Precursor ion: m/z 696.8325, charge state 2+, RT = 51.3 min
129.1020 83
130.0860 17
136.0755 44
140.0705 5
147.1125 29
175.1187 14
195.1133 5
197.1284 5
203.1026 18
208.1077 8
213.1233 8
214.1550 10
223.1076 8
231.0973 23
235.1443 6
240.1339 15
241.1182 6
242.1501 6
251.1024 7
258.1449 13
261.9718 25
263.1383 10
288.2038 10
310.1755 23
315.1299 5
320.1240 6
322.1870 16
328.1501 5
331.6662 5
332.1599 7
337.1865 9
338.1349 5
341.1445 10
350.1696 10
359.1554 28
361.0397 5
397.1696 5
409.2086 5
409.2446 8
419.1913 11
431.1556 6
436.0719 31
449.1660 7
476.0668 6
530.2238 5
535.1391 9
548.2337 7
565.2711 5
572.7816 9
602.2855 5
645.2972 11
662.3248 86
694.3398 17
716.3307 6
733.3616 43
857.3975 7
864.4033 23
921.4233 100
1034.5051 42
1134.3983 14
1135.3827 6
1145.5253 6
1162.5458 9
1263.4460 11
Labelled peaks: [(175.1187, "y1+"), (203.1026, "a2+"), (214.1550, "QL-CO internal"), (231.0973, "b2+"), (242.1501, "QL internal"), (322.1870, "y2+"), (331.6662, "y6++"), (341.1445, "b3-H2O+"), (359.1554, "b3+"), (565.2711, "y5+"), (572.7816, "y11-H2O++"), (645.2972, "y6-NH3+"), (662.3248, "y6+"), (716.3307, "y7-NH3+"), (733.3616, "y7+"), (864.4033, "y8+"), (921.4233, "y9+"), (1034.5051, "y10+")]
Best candidate: TEQLGMAPGGEFR, high, 99%
Modified residues: none
Formula: C59H93N17O20S
Theoretical neutral mass: 1391.6503 Da
Share of listed intensity explained: 45%
Bonds covered: 9 of 12
Source protein: TraB domain-containing protein (TRABD, Q9H4I3)
Organism: Homo sapiens

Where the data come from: The specimen is from Homo sapiens. Experimental condition: clinical group: histologically normal; time: adult; material: B cells; extract: basic reversed-phase peptide fractionation; method: basic reversed-phase fractionation, LTQ Orbitrap Elite; fraction: 01. Fragmentation by HCD.